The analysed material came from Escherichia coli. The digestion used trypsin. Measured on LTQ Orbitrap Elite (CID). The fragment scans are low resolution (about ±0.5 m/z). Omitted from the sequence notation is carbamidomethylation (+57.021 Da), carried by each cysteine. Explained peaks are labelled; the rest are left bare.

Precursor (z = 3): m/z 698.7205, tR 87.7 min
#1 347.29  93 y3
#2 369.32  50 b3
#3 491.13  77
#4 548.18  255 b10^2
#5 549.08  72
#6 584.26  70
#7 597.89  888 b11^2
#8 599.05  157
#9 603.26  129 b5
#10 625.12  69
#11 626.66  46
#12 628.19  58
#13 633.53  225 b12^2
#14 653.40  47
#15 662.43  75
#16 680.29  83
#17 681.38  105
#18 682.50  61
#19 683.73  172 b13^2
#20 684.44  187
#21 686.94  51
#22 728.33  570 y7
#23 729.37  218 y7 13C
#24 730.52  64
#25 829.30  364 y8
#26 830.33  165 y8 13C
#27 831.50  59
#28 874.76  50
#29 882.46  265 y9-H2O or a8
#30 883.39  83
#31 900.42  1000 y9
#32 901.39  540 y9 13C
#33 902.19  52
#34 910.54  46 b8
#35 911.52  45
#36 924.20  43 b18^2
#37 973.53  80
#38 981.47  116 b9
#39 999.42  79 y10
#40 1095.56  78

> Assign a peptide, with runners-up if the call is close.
{"RPDYAPPLANVATPNAVVTK": "almost certain"}

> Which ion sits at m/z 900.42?
Ion y9 is the peak at m/z 900.42: the last 9 residues (ATPNAVVTK), charge 1+.

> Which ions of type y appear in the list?
y3, y7, y8, y9 and y10.

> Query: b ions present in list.
b3, b5, b8, b9, b10, b11, b12, b13 and b18.

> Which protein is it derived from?
Ribosomal RNA small subunit methyltransferase J (rsmJ, P68568), residues 219 to 238.